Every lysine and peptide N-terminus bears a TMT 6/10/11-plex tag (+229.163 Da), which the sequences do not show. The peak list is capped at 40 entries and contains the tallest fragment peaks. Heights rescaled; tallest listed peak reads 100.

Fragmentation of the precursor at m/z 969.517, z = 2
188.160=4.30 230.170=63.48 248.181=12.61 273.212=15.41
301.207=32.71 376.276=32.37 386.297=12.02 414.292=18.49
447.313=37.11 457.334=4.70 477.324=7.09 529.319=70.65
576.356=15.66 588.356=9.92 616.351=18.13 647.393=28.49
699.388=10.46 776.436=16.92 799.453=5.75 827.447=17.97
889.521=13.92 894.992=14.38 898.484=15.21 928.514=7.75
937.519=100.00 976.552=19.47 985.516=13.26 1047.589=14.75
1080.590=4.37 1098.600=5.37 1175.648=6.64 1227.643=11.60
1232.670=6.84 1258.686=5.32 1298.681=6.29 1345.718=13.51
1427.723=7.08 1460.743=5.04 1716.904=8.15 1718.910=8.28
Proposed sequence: ALDSM(+15.99)QASLEAEAK
Posterior probability: 0.99
Elemental formula: C76[13C]8H142N18[15N]2O29S | Cleavages seen: 13 of 13 | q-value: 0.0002 | Measured neutral mass: 1937.019 Da
Ions assigned:
188.160=4.30[n/a] 230.170=63.48[cleaved tag] 248.181=12.61[n/a] 273.212=15.41[a1+]
301.207=32.71[b1+] 376.276=32.37[y1+] 386.297=12.02[a2+] 414.292=18.49[b2+]
447.313=37.11[y2+] 457.334=4.70[n/a] 477.324=7.09[n/a] 529.319=70.65[b3+]
576.356=15.66[y3+] 588.356=9.92[a4+] 616.351=18.13[b4+] 647.393=28.49[y4+]
699.388=10.46[b5-CH4SO+] 776.436=16.92[y5+] 799.453=5.75[n/a] 827.447=17.97[b6-CH4SO+]
889.521=13.92[y6+] 894.992=14.38[n/a] 898.484=15.21[b7-CH4SO+] 928.514=7.75[n/a]
937.519=100.00[parent-CH4SO++] 976.552=19.47[y7+] 985.516=13.26[b8-CH4SO+] 1047.589=14.75[y8+]
1080.590=4.37[n/a] 1098.600=5.37[b9-CH4SO+] 1175.648=6.64[y9+] 1227.643=11.60[b10-CH4SO+]
1232.670=6.84[n/a] 1258.686=5.32[y10-CH4SO+] 1298.681=6.29[b11-CH4SO+] 1345.718=13.51[y11-CH4SO+]
1427.723=7.08[b12-CH4SO+] 1460.743=5.04[y12-CH4SO+] 1716.904=8.15[n/a] 1718.910=8.28[n/a]

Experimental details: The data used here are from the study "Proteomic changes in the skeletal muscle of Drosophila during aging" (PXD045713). The sample is from Drosophila melanogaster. Sample details: run type: fraction series; strain: w1118; material: thorax (skeletal muscle), male; mixed conditions: age 1 week and 8 weeks; fraction: 13. The enzyme used for digestion was trypsin. Tandem mass spectra were obtained on Orbitrap Fusion by means of HCD fragmentation.